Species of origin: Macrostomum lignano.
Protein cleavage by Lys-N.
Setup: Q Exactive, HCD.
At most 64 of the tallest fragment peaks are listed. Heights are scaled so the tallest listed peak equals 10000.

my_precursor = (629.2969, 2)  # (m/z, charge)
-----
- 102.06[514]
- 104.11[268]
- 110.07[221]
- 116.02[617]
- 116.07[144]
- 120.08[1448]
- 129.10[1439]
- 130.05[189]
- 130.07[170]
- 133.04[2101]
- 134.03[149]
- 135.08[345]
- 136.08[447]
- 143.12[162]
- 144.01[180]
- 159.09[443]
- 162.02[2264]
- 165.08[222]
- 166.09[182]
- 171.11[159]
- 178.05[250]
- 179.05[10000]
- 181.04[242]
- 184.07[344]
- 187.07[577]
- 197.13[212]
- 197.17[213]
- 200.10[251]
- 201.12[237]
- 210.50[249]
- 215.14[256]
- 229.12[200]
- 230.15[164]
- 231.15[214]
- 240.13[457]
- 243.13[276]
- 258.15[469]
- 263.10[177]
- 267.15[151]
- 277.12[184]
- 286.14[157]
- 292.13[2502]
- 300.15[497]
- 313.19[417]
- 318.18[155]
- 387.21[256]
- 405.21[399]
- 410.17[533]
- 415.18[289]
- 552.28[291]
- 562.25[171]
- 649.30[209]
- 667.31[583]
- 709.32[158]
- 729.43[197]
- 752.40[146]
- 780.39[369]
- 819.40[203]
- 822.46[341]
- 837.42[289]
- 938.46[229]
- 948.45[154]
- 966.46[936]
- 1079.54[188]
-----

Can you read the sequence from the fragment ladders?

The precursor at m/z 629.2969 with charge 2+ has a neutral mass of 1256.579 Da.

b ladder from the N-terminus, baseline proton = 1.007:
b2 258.15: +257.14 = a gap consistent with E + K, or R + T
b3 405.21: +147.06 = F
b4 552.28: +147.07 = F
b5 667.31: +115.03 = D
b6 780.39: +113.08 = L/I
b7 837.42: +57.03 = G
b8 966.46: +129.04 = E
b9 1079.54: +113.08 = L/I
The last b ion falls 160.04 short of MH+ minus water, which corresponds to C(+57.02)

Reading, N- to C-terminus: [257.14]FFDLGELC[Carbamidomethyl] (unresolved stretches are given as masses). Each L may be isoleucine.

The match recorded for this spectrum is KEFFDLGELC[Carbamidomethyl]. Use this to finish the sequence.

KE accounts for the 257.14 gap (calc. 257.138).
Total: 1256.575 Da calculated, 1256.579 Da from the precursor.

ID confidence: very high
Annotated peaks: imm(E) (102.06), imm(F) (120.08), imm(C(cam)) (133.04), int. LG-CO (143.12), int. LG (171.11), y1 (179.05), int. GE (187.07), int. DL-CO (201.12), int. EL-CO (215.14), int. DL (229.12), a2 (230.15), b2-H2O (240.13), int. EL (243.13), b2 (258.15), int. FD (263.10), int. EF (277.12), int. DLG (286.14), y2 (292.13), int. LGE (300.15), b3-H2O (387.21), b3 (405.21), int. FFD (410.17), int. DLGE (415.18), b4 (552.28), b5-H2O (649.30), b5 (667.31), a6 (752.40), b6 (780.39), b7 (837.42), a8 (938.46), b8-H2O (948.45), b8 (966.46), b9 (1079.54)